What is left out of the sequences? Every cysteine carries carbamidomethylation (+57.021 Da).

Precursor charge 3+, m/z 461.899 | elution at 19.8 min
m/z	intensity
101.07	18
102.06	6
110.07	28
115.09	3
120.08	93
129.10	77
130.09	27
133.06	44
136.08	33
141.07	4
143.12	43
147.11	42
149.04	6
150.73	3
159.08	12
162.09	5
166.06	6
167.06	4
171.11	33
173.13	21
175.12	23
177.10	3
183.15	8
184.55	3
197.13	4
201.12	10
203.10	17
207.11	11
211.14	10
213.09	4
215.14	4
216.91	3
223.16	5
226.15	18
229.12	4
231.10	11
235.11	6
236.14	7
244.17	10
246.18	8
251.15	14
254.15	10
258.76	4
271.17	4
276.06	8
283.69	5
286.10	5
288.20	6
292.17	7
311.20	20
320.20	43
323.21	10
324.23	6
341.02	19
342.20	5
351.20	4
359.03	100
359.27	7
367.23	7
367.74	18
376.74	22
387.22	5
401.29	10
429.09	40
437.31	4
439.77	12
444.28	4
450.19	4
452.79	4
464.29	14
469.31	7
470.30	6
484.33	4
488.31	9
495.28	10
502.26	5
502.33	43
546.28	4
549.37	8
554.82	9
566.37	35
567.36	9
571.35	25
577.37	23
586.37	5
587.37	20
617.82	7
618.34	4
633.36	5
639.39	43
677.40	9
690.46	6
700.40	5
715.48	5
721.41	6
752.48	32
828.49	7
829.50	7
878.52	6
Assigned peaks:
- y1, 147.11
- y2, 246.18
- y3, 359.27
- y4, 488.31
- y5, 587.37
- y6, 715.48
- y7, 878.52
- y7 2+, 439.77
- y9 2+, 554.82
- b2, 276.06
- y1-H2O, 129.10
- y1-NH3, 130.09
- y4-H2O, 470.30
- y8-H2O 2+, 495.28
- E immonium, 102.06
- Y immonium, 136.08
What it could be: {"DCTEYKVELVK": "90%"}
Modifications: only the fixed ones
Calculated mass: 1382.6752 Da
Intensity explained: 19%
Bonds covered: 8 of 10
Species: Anncaliia algerae
Neutral mass: 1382.675 Da
Order not fixed by the main ion series: D1-C2, T3-E4

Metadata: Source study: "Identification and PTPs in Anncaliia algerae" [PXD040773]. The sample under study is from Anncaliia algerae. Sample details: material: purified polar tubes from germinated spores; extract: total extract: 2.5% SDS with 100 mM DTT. Protease used: trypsin. MS/MS on Q Exactive HF, fragmentation by HCD.